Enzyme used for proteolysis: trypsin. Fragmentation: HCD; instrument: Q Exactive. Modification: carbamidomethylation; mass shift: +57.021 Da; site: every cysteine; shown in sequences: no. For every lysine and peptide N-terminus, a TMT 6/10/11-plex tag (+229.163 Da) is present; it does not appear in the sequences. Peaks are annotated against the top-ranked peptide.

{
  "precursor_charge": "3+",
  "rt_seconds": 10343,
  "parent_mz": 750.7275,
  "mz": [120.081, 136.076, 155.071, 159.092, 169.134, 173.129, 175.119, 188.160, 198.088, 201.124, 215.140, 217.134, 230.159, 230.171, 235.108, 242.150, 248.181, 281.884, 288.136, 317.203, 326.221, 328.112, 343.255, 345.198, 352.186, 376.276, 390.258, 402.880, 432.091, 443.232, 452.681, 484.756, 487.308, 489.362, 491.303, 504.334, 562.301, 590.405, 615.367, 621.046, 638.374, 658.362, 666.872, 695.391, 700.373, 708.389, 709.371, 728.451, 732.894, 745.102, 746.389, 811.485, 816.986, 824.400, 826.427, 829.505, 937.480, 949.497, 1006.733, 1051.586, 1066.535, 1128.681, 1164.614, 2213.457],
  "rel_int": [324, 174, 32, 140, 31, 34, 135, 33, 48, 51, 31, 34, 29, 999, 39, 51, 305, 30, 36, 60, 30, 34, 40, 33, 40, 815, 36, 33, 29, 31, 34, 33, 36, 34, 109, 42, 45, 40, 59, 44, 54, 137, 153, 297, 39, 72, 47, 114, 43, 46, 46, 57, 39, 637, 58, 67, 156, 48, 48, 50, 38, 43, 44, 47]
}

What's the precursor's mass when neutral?
The m/z less the proton mass (1.00728), all multiplied by 3, is 2249.161 Da.

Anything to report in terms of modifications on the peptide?
Yes, modified as follows: oxidation on M10.

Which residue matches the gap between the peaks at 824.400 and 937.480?
A residue mass of 113.084, that of leucine or isoleucine (L/I), matches the observed gap of 113.080.

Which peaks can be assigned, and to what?
y1: 376.276
y2: 491.303
y3: 638.374
y4: 695.391
y5: 826.427
b1: 317.203
b4: 562.301
b5: 709.371
b6: 824.400
b7: 937.480
b9: 1164.614
a2: 390.258
Imm-F: 120.081
intact tag: 230.171

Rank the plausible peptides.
{"STSGFDIINM[Oxidation]LMGFDK": "85%"}

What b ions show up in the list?
b1, b4, b5, b6, b7 and b9.

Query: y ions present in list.
y1, y2, y3, y4 and y5.

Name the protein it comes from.
Armadillo-like helical domain-containing protein 3 (ARMH3, Q5T2E6), residues 117 to 132.

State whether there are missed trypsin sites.
It has none.